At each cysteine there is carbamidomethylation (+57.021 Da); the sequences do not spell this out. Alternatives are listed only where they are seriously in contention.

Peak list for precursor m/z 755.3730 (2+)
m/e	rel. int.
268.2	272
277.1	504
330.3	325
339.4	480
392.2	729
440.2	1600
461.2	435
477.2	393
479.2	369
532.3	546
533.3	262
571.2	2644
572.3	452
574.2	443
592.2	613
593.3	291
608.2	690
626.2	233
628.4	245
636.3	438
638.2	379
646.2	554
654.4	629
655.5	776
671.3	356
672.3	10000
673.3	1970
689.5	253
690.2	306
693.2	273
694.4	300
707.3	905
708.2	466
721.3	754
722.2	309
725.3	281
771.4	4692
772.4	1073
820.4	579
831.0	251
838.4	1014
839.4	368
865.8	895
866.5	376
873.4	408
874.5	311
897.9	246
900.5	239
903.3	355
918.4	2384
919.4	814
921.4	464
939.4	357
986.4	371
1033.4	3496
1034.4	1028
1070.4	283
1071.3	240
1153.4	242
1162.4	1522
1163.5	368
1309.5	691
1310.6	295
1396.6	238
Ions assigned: 268.2 y2 | 440.2 y4 | 571.2 y5 | 672.3 y6 | 771.4 y7 | 918.4 y8 | 1033.4 y9 | 1162.4 y10 | 1309.5 y11 | 1396.6 y12 | 477.2 b4 | 592.2 b5 | 838.4 b7 | 939.4 b8 | 1070.4 b9 | 900.5 y8-H2O | 330.3 b3-H2O | 574.2 b5-H2O | 721.3 b6-H2O | 820.4 b7-H2O | 921.4 b8-H2O | 1153.4 b10-H2O | 572.3 y5 isotope | 593.3 b5 isotope | 673.3 y6 isotope | 722.2 b6-H2O isotope | 772.4 y7 isotope | 839.4 b7 isotope | 919.4 y8 isotope | 1034.4 y9 isotope | 1071.3 b9 isotope | 1163.5 y10 isotope | 1310.6 y11 isotope
Plausible peptides:
#1 LSFEDFVTMTASR[+6.0201] (0.99)
Backbone bonds with an ion: 10 of 12 | Source protein: Peflin (PEF1, Q9UBV8) | Position in protein: 270-282 | Species: Homo sapiens

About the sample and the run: The sample under study is from Homo sapiens. The digest was prepared with trypsin. Instrument used: LTQ Orbitrap Velos. Fragmentation used: CID. Fragment masses are of low resolution, good to about 0.5 m/z.